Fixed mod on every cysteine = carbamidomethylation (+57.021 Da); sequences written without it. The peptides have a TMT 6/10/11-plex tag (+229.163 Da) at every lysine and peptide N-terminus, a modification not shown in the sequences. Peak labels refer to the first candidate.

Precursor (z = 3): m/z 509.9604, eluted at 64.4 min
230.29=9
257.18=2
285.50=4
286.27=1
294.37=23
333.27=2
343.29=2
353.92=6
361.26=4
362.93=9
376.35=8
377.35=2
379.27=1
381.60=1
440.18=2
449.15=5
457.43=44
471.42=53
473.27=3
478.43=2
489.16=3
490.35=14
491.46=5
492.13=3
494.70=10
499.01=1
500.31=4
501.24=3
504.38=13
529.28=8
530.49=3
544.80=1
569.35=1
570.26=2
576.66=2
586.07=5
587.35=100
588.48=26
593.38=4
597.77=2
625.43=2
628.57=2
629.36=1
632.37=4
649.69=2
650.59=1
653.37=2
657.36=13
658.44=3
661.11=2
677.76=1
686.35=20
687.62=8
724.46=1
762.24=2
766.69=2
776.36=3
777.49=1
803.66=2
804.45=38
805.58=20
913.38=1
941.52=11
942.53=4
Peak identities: {"y1+ +K": 376.35, "y2+ +N": 490.35, "y3+ +P": 587.35, "y3++": 294.37, "y4+ +H": 724.46, "y4++": 362.93, "y6++ +QF": 500.31, "y8++ +GE": 593.38, "b1+ +I": 343.29, "b3+ +GE": 529.28, "b4+ +Q": 657.36, "b5+ +F": 804.45, "b6+ +H": 941.52, "b6++": 471.42, "y2-NH3+": 473.27, "y1+ isotope": 377.35, "y2+ isotope": 491.46, "y3+ isotope": 588.48, "b4+ isotope": 658.44, "b5+ isotope": 805.58, "b6+ isotope": 942.53}
Peptide call: IGEQFHPNK
Probability correct: 99%
Competing matches: -
PTMs: only the fixed ones
Molecular formula: C64[13C]8H112N16[15N]2O18
Calculated monoisotopic mass: 1526.8611 Da
Intensity explained: 65%
Bond coverage: 7 of 8
Protein: Extradiol ring-cleavage dioxygenase (PAPYR_4557, A0ABQ8UPP6)
Position in protein: 36-44
Species: Paratrimastix pyriformis

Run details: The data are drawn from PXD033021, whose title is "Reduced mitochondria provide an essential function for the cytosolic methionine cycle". Organism: Paratrimastix pyriformis. Recorded for this sample: material: cells; tmt channels: differential centrifugation subcellular fractions (LOPIT). Enzyme: trypsin. Instrument: Orbitrap Fusion, CID. Fragment tolerance: 0.5 m/z.